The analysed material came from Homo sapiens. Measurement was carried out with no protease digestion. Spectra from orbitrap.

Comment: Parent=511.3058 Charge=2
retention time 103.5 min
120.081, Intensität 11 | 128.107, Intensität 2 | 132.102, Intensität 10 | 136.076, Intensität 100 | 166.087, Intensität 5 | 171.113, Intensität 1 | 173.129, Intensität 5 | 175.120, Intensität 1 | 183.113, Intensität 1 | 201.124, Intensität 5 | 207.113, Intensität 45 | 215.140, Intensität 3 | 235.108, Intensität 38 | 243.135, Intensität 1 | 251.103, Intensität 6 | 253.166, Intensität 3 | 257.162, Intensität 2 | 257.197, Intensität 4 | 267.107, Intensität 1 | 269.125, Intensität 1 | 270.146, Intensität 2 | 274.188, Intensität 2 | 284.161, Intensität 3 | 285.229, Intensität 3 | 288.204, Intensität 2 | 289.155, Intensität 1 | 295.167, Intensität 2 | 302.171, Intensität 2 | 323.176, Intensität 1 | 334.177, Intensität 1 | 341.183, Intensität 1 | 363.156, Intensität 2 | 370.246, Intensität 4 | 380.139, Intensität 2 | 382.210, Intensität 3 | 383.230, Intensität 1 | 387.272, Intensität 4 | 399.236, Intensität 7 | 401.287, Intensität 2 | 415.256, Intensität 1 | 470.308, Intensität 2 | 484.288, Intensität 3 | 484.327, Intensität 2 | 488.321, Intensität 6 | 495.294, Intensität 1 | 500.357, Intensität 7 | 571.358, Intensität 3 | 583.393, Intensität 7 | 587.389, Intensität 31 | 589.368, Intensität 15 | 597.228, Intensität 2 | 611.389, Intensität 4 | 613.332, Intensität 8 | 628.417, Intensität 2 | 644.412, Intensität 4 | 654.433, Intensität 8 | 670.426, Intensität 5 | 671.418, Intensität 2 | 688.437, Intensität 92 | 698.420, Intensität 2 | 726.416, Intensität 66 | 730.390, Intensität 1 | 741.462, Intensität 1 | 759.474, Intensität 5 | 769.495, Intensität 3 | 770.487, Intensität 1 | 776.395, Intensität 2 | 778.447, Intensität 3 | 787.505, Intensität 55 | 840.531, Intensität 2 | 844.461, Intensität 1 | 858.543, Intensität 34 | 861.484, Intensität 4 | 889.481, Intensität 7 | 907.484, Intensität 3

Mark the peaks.
m/z 274.188: y_2+ +RV
m/z 387.272: y_3+ +L
m/z 500.357: y_4+ +I
m/z 587.389: y_5+ +S
m/z 688.437: y_6+ +T
m/z 787.505: y_7+ +V
m/z 858.543: y_8+ +A
m/z 235.108: b_2+ +YA
m/z 334.177: b_3+ +V
m/z 257.162: y_2-NH3+
m/z 370.246: y_3-NH3+
m/z 670.426: y_6-H2O+
m/z 769.495: y_7-H2O+
m/z 840.531: y_8-H2O+
m/z 207.113: a_2+
m/z 171.113: int. AV
m/z 173.129: int. VT-CO
m/z 183.113: int. VT-H2O
m/z 201.124: int. VT
m/z 284.161: int. TSI-H2O
m/z 302.171: int. TSI
m/z 415.256: int. TSIL
m/z 470.308: int. SILR
m/z 136.076: imm. Y

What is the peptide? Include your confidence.
1. YAVTSILRV: 99%

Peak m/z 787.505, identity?
mz=787.505; ion=y_7+; description=the last 7 residues (VTSILRV), charge 1+

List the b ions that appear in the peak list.
b2 and b3.